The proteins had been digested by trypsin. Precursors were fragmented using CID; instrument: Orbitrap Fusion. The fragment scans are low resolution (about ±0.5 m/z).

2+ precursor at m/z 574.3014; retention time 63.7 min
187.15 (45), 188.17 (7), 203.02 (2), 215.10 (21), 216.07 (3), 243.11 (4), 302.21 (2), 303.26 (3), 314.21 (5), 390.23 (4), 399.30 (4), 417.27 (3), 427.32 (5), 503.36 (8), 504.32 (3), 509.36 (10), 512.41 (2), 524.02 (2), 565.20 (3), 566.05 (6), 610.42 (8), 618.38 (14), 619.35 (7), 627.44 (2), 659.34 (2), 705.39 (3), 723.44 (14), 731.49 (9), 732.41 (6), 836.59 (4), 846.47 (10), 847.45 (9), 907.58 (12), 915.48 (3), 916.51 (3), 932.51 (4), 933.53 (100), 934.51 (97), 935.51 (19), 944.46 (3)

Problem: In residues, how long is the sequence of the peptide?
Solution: 11 residues in total.

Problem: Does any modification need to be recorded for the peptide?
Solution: None to report.

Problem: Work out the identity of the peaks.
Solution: [(933.53, "y9"), (187.15, "a2"), (215.10, "b2"), (618.38, "y6"), (846.47, "y8"), (731.49, "y7"), (503.36, "y5"), (619.35, "y6 M+1"), (399.30, "b4-H2O"), (390.23, "y4"), (916.51, "y9-NH3"), (303.26, "y3"), (417.27, "b4"), (915.48, "y9-H2O"), (504.32, "y5 M+1"), (302.21, "b3"), (627.44, "b6-H2O"), (512.41, "b5-H2O")]

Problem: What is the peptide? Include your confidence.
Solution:
* TISDLDLSGAR, 0.99

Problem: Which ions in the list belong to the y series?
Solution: y3, y4, y5, y6, y7, y8 and y9.